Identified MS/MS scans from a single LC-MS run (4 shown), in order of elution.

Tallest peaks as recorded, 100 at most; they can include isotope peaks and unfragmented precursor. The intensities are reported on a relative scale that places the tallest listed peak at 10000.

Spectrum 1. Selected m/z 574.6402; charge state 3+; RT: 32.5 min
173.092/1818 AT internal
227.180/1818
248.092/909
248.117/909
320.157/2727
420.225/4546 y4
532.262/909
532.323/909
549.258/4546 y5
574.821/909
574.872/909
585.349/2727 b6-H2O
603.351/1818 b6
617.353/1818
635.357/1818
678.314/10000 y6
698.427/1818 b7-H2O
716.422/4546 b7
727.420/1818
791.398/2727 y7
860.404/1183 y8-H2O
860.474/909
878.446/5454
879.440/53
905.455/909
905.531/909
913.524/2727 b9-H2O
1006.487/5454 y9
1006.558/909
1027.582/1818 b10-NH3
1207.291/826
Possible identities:
1) VATAFILQSLEEGTSR (confidence 90%)
PTMs: none; Calculated monoisotopic mass: 1720.8996 Da; Cleavages seen: 6 of 15

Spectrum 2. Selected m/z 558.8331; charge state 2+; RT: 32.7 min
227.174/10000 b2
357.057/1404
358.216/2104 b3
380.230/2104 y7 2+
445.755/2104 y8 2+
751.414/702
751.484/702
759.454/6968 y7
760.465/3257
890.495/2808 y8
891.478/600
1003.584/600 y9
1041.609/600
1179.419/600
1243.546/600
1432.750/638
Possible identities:
1) ILMPVFALGR (confidence 90%)
PTMs: none; Calculated monoisotopic mass: 1115.6525 Da; Cleavages seen: 3 of 9

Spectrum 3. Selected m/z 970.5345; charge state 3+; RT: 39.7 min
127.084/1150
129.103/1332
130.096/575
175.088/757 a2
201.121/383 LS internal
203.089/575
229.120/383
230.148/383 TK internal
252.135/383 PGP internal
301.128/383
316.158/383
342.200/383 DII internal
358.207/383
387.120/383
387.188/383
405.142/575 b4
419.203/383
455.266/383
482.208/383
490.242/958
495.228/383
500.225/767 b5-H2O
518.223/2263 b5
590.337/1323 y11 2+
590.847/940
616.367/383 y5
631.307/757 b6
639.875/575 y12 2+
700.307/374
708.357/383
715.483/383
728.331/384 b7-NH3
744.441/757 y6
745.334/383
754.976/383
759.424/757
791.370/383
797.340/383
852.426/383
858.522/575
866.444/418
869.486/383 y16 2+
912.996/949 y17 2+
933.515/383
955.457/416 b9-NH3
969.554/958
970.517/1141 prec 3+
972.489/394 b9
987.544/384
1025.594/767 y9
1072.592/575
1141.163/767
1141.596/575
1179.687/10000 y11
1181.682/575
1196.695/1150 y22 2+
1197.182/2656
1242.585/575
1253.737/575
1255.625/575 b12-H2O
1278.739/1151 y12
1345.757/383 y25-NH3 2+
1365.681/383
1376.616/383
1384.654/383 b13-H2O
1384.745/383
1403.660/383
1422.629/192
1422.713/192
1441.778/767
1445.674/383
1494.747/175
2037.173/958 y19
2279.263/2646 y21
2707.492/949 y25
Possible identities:
1) AMSDIINQVLSTETKVPGPAIQLIQSR (confidence 99%)
PTMs: none; Calculated monoisotopic mass: 2908.5692 Da; Cleavages seen: 13 of 26

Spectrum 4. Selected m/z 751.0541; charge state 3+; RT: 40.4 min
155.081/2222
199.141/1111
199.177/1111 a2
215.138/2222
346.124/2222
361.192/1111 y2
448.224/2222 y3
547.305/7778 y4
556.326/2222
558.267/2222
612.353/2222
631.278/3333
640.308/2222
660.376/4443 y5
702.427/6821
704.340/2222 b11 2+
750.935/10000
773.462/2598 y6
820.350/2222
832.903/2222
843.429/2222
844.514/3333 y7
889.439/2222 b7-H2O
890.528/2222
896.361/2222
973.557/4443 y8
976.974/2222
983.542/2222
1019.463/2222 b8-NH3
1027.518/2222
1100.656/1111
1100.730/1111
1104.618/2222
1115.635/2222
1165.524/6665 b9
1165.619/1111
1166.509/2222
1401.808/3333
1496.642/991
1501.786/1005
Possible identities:
1) LIRDMDYEELEALLVSWR (confidence 90%)
PTMs: none; Calculated monoisotopic mass: 2250.1355 Da; Cleavages seen: 8 of 17

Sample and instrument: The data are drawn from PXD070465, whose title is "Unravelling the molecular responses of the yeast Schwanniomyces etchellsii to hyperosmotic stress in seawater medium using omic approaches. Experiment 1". Proteolysis: trypsin. For these measurements the instrument was TripleTOF 6600+.